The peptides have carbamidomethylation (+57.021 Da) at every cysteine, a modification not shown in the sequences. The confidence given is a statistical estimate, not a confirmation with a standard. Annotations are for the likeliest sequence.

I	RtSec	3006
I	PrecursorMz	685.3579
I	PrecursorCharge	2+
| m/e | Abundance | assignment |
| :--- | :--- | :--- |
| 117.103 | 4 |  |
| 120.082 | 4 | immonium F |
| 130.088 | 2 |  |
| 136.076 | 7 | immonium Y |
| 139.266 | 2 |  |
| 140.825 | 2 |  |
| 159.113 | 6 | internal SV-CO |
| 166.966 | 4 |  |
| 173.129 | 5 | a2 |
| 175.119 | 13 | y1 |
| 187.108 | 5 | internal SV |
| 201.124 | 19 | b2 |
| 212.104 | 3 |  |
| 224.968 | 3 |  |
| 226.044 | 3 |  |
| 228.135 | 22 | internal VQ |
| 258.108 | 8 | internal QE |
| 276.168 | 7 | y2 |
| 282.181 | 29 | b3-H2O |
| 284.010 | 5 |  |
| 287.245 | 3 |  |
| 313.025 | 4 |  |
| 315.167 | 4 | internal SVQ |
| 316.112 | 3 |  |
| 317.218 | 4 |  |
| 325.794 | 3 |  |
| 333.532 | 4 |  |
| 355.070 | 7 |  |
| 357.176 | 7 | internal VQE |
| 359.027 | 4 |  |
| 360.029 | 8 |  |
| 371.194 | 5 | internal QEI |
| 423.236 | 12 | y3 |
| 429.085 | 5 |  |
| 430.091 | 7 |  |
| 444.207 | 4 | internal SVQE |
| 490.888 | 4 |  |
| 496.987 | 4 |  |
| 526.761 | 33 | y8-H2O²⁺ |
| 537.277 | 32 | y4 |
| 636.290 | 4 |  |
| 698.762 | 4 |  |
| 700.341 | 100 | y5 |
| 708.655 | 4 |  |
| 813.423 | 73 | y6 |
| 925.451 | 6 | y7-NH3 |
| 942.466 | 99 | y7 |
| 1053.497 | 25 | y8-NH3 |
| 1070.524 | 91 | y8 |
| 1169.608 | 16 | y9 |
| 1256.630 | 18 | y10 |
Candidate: LSVQEIYNFTR, probability 0.99
Mods: none
Elemental formula: C62H96N16O19
Mass error: -1.8 ppm

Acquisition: Taxon: Homo sapiens. Dissociation method: HCD.